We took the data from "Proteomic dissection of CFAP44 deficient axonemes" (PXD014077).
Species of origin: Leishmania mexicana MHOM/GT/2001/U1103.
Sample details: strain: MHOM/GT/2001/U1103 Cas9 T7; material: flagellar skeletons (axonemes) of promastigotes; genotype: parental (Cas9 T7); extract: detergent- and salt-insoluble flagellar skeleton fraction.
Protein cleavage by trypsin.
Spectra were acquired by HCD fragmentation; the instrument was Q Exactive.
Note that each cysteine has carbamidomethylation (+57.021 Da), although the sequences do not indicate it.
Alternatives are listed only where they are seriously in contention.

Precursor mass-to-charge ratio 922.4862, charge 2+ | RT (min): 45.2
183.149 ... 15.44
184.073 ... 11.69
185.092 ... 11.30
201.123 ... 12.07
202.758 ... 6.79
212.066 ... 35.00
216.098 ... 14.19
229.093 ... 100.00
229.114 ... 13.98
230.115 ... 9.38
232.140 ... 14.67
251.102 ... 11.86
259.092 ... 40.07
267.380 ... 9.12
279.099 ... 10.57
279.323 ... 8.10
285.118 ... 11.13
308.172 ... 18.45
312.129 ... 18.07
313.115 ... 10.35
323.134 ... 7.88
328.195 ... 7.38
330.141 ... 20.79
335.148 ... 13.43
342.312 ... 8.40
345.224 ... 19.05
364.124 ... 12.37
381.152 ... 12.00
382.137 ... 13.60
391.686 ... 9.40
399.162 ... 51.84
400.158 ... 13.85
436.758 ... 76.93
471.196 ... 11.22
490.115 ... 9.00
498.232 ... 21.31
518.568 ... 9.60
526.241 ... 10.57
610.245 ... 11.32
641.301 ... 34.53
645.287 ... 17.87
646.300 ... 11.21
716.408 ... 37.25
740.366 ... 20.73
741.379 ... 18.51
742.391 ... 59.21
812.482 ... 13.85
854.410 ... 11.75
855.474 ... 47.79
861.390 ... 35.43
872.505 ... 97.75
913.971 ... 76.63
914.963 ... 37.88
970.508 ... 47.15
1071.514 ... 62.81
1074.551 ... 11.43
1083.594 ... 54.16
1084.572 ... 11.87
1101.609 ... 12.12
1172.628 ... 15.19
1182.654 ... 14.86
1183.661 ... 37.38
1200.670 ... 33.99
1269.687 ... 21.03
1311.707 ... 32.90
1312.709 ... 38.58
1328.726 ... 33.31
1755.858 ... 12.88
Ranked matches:
1) NNTSVEVIDLSGNRIGR | good
Monoisotopic mass: 1842.9548 Da
Backbone bonds with an ion: 7 of 16
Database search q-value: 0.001
Source protein: Paraflagellar rod component (LMXM_36_4230, E9ATK7)
Residues: 647-663
Order not fixed by the main ion series: S4-V5, V7-D9, L10-R14, G16-R17
Identified fragments:
mz,ion
232.140,y2
345.224,y3
872.505,y8
436.758,y8^2
1328.726,y12
229.093,b2
330.141,b3
645.287,b6
328.195,y3-17
742.391,y7-17
855.474,y8-17
970.508,y9-17
1083.594,y10-17
1182.654,y11-17
1311.707,y12-17
212.066,b2-17
312.129,b3-18
313.115,b3-17
399.162,b4-18
498.232,b5-18
741.379,b14-18^2
913.971,prec-17^2
201.123,int. LS
216.098,int. NT
1312.709,y12-17+i